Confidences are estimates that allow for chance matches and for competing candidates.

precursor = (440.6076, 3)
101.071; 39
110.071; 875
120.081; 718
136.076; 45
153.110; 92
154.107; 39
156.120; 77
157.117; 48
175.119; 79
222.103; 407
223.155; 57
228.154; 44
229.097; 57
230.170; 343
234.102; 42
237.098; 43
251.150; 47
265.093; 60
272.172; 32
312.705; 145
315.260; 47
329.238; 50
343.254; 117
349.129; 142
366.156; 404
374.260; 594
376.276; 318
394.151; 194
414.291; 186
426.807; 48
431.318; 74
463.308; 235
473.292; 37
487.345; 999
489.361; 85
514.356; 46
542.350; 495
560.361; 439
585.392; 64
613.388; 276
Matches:
#1 (+229.16)-IAQAFPSK(+229.16)	secure
Modified residues: a TMT 6/10/11-plex tag on the N-terminus and a TMT 6/10/11-plex tag on K8
Chemical formula: C56[13C]8H104N12[15N]2O15
Monoisotopic mass: 1318.8015 Da
Intensity explained: 42%
Backbone bonds with an ion: 7 of 7
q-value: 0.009
From protein: Microtubule-associated serine/threonine-protein kinase 4 (MAST4, O15021)
Residues: 1409-1416
Organism: Homo sapiens
Observed mass: 1318.801 Da
Residues whose order the peaks leave open: none
Assigned peaks: Q immonium = 101.071, F immonium = 120.081, y2-H2O 2+ = 223.155, cleaved tag = 230.170, y3-NH3 2+ = 272.172, a1 = 315.260, b1 = 343.254, y1 = 376.276, b2 = 414.291, y2 = 463.308, a3 = 514.356, b3 = 542.350, y3 = 560.361, a4 = 585.392, b4 = 613.388

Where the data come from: The sample was obtained from Homo sapiens. Proteolysis: trypsin. Run on Q Exactive HF-X. The peak lists were processed by MaxQuant, which moves fragments of known charge to their 1+ m/z.